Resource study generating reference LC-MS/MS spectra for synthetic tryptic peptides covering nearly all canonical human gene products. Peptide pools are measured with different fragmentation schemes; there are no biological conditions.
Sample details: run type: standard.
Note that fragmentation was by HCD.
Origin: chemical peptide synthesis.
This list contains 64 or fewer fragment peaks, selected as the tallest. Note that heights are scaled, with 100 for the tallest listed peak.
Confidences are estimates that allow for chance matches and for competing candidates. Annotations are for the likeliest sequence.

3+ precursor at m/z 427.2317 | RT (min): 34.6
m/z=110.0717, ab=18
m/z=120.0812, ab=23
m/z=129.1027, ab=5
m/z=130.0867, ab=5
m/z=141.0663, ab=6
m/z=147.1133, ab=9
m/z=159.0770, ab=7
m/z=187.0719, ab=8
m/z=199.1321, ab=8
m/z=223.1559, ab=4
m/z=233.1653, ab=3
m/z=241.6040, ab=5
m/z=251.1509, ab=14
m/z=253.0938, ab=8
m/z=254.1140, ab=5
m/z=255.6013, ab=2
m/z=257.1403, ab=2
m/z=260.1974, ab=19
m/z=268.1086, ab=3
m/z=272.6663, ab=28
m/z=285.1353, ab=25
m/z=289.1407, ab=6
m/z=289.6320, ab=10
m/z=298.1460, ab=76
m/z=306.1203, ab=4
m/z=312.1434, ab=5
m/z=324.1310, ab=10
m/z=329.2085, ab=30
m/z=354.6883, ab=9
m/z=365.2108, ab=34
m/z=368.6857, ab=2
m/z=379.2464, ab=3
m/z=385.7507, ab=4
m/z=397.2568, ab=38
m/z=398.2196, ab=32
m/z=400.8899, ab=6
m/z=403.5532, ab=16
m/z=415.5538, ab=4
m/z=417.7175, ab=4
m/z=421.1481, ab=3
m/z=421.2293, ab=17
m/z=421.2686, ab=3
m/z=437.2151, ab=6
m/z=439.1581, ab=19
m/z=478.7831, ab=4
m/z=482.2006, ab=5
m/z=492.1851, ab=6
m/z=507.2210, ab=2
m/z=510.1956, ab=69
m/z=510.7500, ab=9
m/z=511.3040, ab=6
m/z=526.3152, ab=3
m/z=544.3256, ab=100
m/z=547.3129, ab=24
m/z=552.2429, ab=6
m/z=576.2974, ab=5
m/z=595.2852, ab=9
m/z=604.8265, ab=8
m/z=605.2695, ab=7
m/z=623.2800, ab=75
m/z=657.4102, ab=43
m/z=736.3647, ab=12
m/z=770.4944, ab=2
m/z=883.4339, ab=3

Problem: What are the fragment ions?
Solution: 110.0717 is H immonium, 120.0812 is F immonium, 129.1027 is y1-18, 130.0867 is y1-17, 147.1133 is y1, 159.0770 is a2, 187.0719 is b2, 199.1321 is y3^2, 223.1559 is int(HL-28), 251.1509 is int(HL), 253.0938 is int(DH), 255.6013 is b5^2, 257.1403 is int(FH-28), 260.1974 is y2, 272.6663 is y4^2, 285.1353 is int(FH), 306.1203 is b3-18, 312.1434 is b6^2, 324.1310 is b3, 329.2085 is y5^2, 365.2108 is y9^3, 368.6857 is b7^2, 379.2464 is y3-18, 385.7507 is y6^2, 397.2568 is y3, 398.2196 is int(LFH), 403.5532 is y10^3, 421.1481 is b4-18, 421.2293 is parent-18^3, 421.2686 is y7^2, 437.2151 is int(HDAL), 439.1581 is b4, 478.7831 is y8^2, 482.2006 is a5, 492.1851 is b5-18, 510.1956 is b5, 510.7500 is b9^2, 511.3040 is int(LLFH), 526.3152 is y4-18, 544.3256 is y4, 547.3129 is y9^2, 595.2852 is a6, 604.8265 is y10^2, 605.2695 is b6-18, 623.2800 is b6, 657.4102 is y5, 736.3647 is b7, 770.4944 is y6, 883.4339 is b8

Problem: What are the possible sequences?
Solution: ADHDALLFHLK
Reliability: very strong, 99%